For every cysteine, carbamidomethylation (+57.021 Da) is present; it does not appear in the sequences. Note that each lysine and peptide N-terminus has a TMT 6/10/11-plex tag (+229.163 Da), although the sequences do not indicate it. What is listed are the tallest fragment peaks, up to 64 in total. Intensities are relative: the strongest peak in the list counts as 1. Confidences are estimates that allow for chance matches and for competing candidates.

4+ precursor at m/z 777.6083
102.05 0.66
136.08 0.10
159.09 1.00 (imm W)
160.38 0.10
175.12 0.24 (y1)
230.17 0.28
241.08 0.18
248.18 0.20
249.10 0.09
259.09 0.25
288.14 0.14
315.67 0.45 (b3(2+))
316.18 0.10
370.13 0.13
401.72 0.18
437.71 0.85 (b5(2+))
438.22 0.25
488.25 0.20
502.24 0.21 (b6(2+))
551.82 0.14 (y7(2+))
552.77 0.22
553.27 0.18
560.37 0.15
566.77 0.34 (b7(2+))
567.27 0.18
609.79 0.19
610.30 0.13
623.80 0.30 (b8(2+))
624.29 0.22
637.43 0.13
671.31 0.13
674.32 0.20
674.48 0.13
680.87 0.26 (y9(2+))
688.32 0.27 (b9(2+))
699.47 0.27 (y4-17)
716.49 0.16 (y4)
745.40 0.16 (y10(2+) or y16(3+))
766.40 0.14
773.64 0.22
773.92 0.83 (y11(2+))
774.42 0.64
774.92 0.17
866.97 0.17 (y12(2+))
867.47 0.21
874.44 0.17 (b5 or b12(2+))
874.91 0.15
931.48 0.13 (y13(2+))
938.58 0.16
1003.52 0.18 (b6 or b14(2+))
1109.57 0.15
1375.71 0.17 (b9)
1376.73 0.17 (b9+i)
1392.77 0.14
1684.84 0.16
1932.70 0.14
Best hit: REDEDEENEWGEEEEEQPSKR (99%)
Mods: only the fixed ones; Elemental formula: C122[13C]8H197N33[15N]2O53; Calculated mass: 3106.4005 Da; Precursor mass error: +1.2 ppm; Backbone bonds with an ion: 11 of 20; Organism: Mus musculus; Stretches of unproven order: R1-D3, E4-D5, G11-E12, E15-Q17, P18-K20

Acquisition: Derived from Mus musculus. Sample conditions: strain: FVB; material: embryo lysate; time: embryonic day 11.5; extract: 4xS1m aptamer RNA pulldown, RNase A eluate. The proteins underwent trypsin digestion. Which instrument and fragmentation? LTQ Orbitrap Elite and HCD. MS2 resolution: low (0.5 m/z tolerance).